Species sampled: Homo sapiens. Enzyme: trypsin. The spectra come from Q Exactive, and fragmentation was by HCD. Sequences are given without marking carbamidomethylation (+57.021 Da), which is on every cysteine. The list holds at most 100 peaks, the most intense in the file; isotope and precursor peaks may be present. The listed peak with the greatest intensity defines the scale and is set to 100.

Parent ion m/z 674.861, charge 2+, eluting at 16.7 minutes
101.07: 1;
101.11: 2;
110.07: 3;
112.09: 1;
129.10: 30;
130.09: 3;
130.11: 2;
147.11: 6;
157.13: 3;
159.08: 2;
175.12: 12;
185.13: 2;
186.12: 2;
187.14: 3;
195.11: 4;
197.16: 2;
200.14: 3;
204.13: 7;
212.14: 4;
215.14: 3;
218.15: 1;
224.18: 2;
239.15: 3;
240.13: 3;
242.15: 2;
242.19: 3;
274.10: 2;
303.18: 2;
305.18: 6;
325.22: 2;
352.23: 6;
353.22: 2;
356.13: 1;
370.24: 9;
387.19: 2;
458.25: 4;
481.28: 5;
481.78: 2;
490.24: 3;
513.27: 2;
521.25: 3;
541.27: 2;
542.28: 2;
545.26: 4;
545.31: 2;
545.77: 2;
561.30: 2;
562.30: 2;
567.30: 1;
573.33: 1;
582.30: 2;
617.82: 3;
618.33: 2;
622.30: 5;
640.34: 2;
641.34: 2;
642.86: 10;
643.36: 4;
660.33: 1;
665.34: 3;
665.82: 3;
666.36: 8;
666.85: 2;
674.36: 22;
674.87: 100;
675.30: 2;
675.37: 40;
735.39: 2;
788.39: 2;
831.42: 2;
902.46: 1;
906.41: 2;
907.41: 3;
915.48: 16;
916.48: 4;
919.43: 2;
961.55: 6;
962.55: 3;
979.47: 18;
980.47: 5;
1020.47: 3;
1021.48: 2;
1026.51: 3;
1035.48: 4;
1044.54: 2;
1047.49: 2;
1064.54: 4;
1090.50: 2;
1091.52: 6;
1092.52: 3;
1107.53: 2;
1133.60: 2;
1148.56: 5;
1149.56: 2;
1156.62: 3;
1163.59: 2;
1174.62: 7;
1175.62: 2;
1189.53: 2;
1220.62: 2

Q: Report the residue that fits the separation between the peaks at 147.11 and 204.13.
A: Between the peaks lies a gap of 57.02, matching glycine (G), for which the residue mass is 57.02.

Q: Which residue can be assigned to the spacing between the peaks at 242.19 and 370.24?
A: Gap 128.05: glutamine (Q), residue mass 128.06.

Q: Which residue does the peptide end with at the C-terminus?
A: Lysine, i.e. K.

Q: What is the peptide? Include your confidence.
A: KLQPM(+15.99)ITSETGK, probability 99%

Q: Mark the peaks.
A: 101.07 -> Q immonium, 101.11 -> a1, 129.10 -> y1-H2O, 130.09 -> y1-NH3, 130.11 -> y1-H2O isotope, 147.11 -> y1, 186.12 -> y2-H2O, 204.13 -> y2, 224.18 -> b2-H2O, 242.19 -> b2, 305.18 -> y3, 352.23 -> b3-H2O, 353.22 -> b3-NH3, 370.24 -> b3, 458.25 -> b8++, 490.24 -> y9++, 521.25 -> y5, 545.26 -> y10-H2O++, 545.77 -> y10-H2O++ isotope, 622.30 -> y6, 642.86 -> p-CH4SO++, 643.36 -> p-CH4SO++ isotope, 675.30 -> internal PM(+15.99)ITSE, 735.39 -> y7, 915.48 -> y9-CH4SO, 916.48 -> y9-CH4SO isotope, 979.47 -> y9, 980.47 -> y9 isotope, 1044.54 -> b9, 1090.50 -> y10-NH3, 1107.53 -> y10, 1156.62 -> y11-CH4SO, 1220.62 -> y11
Another precursor seems to contribute: QKATMQDLEQR (2+), giving 175.12 -> y1, 303.18 -> y2, 545.31 -> y4, 660.33 -> y5, 788.39 -> y6, 919.43 -> y7, 1020.47 -> y8, 1091.52 -> y9